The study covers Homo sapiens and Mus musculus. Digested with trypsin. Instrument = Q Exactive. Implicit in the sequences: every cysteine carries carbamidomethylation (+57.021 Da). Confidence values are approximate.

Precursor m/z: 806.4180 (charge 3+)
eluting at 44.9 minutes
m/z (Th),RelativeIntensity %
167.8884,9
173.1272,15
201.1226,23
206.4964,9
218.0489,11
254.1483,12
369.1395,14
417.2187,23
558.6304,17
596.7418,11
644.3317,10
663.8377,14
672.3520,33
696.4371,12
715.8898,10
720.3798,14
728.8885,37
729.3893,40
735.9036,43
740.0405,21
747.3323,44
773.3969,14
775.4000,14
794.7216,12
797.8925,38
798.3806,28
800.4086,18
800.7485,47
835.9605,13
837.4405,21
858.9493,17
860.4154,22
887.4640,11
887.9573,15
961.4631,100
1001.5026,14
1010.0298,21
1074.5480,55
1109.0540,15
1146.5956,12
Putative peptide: VTAEDKGTGNKNKITITNDQNR, 90%
Elemental formula: C98H169N33O38 | Monoisotopic mass: 2416.2306 Da | Intensity explained: 63% | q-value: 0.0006 | Order not shown by the fragments: A3-K6, T8-K13, T17-D19, Q20-R22
Peak identities:
ion	m/z
a2+	173.1272
b2+	201.1226
b3-H2O+	254.1483
y3+	417.2187
b6+	644.3317
b13-NH3++	663.8377
b13++	672.3520
b14-NH3++	720.3798
b14++	728.8885
b14++ iso1	729.3893
y6+	747.3323
y21+++	773.3969
precursor-H2O+++	800.4086
precursor-NH3+++	800.7485
b16++	835.9605
y15++	858.9493
y7+	860.4154
y16++	887.4640
y8+	961.4631
y9+	1074.5480
y20++	1109.0540